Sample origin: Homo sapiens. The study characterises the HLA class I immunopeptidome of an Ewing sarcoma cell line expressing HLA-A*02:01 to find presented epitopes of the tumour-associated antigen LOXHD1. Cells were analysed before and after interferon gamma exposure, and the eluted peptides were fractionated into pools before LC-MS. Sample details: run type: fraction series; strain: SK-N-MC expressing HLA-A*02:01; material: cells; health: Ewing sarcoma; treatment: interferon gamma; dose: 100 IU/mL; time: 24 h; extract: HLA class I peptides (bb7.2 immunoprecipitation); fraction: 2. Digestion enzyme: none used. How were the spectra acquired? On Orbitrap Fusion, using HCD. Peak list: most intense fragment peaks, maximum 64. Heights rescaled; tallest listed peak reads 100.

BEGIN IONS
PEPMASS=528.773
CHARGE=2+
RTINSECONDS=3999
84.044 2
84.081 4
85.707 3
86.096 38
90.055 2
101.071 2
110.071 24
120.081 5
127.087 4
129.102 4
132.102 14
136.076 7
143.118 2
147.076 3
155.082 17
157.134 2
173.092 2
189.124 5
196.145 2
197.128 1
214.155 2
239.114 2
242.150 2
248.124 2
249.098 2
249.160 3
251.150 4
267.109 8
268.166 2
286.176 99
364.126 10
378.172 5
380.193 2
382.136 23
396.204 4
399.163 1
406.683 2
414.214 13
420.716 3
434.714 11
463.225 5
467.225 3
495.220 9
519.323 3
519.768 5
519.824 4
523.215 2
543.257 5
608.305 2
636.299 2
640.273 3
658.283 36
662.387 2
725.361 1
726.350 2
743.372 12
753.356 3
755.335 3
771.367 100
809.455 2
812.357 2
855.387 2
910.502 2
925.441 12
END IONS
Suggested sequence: YLHEDIPGL (very strong, 99%)
Mods: none
Matched intensity: 86%
Protein: Activin receptor type-2A (ACVR2A, P27037)
Protein's organism: Homo sapiens
Marked peaks: 84.044 (immonium E-H2O), 86.096 (immonium L/I), 110.071 (immonium H), 127.087 (internal PG-CO), 132.102 (y1), 136.076 (immonium Y), 155.082 (internal PG), 189.124 (y2), 239.114 (internal HE-CO), 249.098 (internal HE-H2O), 249.160 (a2), 251.150 (internal LH), 267.109 (internal HE), 268.166 (y3-H2O), 286.176 (y3), 364.126 (internal HED-H2O), 380.193 (internal LHE), 382.136 (internal HED), 396.204 (b3-H2O), 414.214 (b3), 434.714 (b7++), 463.225 (b8++), 495.220 (internal LHED), 519.768 (p-H2O++), 543.257 (b4), 640.273 (b5-H2O), 658.283 (b5), 743.372 (a6), 753.356 (b6-H2O), 771.367 (b6), 925.441 (b8)
Further peaks fit a co-eluting peptide: KLYGSIFTGA (2+), giving 90.055 (y1), 147.076 (y2), 248.124 (y3), 662.387 (b6), 809.455 (b7), 910.502 (b8)